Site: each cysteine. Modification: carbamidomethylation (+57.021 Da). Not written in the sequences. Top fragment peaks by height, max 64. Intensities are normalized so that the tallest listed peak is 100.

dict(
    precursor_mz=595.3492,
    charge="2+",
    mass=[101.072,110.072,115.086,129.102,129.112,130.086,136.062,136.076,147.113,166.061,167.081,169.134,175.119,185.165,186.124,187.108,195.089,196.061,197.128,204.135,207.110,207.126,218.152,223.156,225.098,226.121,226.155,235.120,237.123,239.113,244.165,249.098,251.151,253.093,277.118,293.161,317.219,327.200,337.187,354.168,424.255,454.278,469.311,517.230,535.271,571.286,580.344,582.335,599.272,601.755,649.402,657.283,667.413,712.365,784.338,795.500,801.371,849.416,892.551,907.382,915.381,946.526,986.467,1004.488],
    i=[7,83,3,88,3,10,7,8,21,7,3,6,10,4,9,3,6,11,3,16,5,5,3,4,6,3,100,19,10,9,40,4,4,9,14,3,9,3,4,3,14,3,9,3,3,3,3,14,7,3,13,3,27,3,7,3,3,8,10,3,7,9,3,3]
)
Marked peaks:
m/z 101.072: immonium Q
m/z 129.102: y1-18
m/z 130.086: y1-17
m/z 147.113: y1
m/z 226.155: y2-18
m/z 244.165: y2
m/z 469.311: y4
m/z 649.402: y6-18
m/z 667.413: y6
m/z 795.500: y7
m/z 892.551: y8
m/z 946.526: b9
First choice: [Gln->pyro-Glu]-QSVPKPTPKPK (99%)
PTMs: cyclisation to pyroglutamate on the N-terminus; Theoretical neutral mass: 1188.6867 Da; Mass error: -2.4 ppm; Matched intensity: 46%; Protein match: RNA polymerase II degradation factor 1 (NCU07282, Q7S985); Precursor neutral mass: 1188.684 Da; Order not fixed by the main ion series: Q1-V3, P6-T7, P8-K9

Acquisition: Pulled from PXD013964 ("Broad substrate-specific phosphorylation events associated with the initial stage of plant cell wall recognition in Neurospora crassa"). Sample: Neurospora crassa. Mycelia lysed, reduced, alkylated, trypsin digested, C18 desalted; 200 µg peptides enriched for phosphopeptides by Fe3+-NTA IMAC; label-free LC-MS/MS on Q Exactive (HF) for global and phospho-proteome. Conditions of this sample: strain: FGSC 2489; genotype: wild type; medium: Vogel's salts, pre-grown on 2% sucrose; treatment: glucomannodextrins; dose: 2 mM; time: 2 minute. The proteins underwent trypsin digestion.